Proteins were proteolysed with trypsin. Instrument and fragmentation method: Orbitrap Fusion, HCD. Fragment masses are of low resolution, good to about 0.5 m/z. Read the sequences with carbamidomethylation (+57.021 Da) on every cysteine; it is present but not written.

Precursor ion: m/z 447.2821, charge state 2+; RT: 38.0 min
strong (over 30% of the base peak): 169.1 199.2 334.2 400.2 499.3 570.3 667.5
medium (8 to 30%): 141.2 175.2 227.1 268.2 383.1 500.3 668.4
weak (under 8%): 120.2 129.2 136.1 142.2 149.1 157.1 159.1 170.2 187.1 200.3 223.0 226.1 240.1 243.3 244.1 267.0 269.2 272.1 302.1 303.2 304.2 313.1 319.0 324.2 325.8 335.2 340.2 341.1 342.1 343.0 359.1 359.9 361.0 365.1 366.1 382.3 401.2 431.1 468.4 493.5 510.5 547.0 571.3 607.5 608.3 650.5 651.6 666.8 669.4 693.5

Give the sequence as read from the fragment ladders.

The 2+ precursor at m/z 447.2821 corresponds to a neutral mass of 892.550 Da.

The y ions, taken from the C-terminus, build up from water plus a proton (19.018):
y1 175.2: +156.2 = R
y3 400.2: +225.0 = a gap, perhaps K/Q + P
y4 499.3: +99.1 = V
y5 570.3: +71.0 = A
y6 667.5: +97.2 = P
End of the y ladder to MH+: 226.1 = a gap, perhaps E + P, or L/I + L/I

Together the steps give (226.1 Da)PAV(225.0 Da)R, with each open stretch written as its mass.

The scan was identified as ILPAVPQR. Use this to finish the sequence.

226.1: IL, 226.168 by calculation
225.0: PQ, 225.111 by calculation
Peptide mass: 892.549 Da (calculated).

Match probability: 0.99
Fragment annotation: {"175.2": "y(1)", "199.2": "a(2)", "227.1": "b(2)", "334.2": "y(6)++", "383.1": "y(3)-NH3", "400.2": "y(3)", "401.2": "y(3) isotope", "499.3": "y(4)", "500.3": "y(4) isotope", "570.3": "y(5)", "571.3": "y(5) isotope", "650.5": "y(6)-NH3", "651.6": "y(6)-NH3 isotope", "667.5": "y(6)", "668.4": "y(6) isotope"}